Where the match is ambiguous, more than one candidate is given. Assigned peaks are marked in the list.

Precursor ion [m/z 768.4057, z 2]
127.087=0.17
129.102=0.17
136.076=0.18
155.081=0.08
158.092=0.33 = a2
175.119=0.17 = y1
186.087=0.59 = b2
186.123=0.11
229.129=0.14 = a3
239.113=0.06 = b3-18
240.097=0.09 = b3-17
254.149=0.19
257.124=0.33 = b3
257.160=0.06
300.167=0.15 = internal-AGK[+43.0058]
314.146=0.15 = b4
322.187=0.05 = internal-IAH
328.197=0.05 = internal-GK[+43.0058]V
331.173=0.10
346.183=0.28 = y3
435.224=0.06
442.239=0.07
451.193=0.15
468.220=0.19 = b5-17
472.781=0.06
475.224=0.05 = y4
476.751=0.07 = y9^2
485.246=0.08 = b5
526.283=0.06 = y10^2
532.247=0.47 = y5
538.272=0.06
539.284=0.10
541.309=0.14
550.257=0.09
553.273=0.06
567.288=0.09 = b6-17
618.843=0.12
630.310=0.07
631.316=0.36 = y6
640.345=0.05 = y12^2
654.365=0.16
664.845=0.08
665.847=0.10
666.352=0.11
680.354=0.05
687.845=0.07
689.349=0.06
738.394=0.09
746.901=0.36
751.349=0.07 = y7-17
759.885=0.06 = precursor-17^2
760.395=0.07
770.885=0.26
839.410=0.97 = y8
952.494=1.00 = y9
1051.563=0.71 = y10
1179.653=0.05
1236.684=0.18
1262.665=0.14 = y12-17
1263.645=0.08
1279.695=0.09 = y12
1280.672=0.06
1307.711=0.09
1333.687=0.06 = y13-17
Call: NAAGK[+43.0058]VIAHVGEGNR
Confidence in the match: 0.90
Modifications: carbamylation on K5 | Calculated monoisotopic mass: 1534.7964 Da | Protein match: Retinaldehyde dehydrogenase (PTSG_11163, F2USL7) | Precursor neutral mass: 1534.797 Da | Residues the ladder does not order: N1-A2, A8-H9, G13-N14

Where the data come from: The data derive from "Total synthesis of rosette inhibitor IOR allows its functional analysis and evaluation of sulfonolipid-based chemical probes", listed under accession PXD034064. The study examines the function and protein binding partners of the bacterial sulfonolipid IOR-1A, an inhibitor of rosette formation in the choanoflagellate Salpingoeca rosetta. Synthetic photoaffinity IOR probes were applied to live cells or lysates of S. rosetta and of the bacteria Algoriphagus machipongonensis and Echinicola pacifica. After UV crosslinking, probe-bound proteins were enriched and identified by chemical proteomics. The protease here was trypsin.